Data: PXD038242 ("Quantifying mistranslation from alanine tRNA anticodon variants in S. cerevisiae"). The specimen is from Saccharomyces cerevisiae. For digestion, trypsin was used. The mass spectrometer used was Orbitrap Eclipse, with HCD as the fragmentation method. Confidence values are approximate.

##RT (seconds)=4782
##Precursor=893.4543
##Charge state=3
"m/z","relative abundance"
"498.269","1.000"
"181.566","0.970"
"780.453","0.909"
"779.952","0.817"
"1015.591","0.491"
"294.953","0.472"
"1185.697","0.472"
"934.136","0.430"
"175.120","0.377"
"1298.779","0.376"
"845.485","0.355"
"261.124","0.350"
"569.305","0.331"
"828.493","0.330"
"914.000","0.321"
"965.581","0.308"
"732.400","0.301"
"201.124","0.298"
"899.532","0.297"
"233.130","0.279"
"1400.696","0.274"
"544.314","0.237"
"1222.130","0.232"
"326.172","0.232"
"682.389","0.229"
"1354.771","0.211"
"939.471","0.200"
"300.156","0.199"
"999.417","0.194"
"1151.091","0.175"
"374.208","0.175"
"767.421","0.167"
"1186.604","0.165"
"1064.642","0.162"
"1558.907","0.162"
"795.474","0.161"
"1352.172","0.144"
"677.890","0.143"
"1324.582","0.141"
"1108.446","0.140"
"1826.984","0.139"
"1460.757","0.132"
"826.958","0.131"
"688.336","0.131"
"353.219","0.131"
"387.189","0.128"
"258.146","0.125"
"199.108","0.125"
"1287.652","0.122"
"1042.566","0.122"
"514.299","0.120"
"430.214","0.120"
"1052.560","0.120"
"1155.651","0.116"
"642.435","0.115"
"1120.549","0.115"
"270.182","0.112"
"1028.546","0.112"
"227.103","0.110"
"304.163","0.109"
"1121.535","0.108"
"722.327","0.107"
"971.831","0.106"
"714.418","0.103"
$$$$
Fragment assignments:
- 175.12: y1
- 642.44: y6
- 677.89: y13^2+
- 722.33: b6-H2O
- 828.49: y8
- 899.53: y9
- 999.42: b9
- 1324.58: b12
- 1354.77: y13
Proposed sequence: DHWSTLGSDPLDPTSK[Acetyl]AGEIVLAAR
Est. probability: 0.90
Mods: acetylation on K16
Formula: C117H184N32O40
Share of listed intensity explained: 12%
Bonds covered: 6 of 24
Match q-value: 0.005
Protein's organism: Saccharomyces cerevisiae
Neutral mass: 2677.341 Da
Order not fixed by the main ion series: D1-D9, P10-D12, P13-K16, G18-E19, I20-A24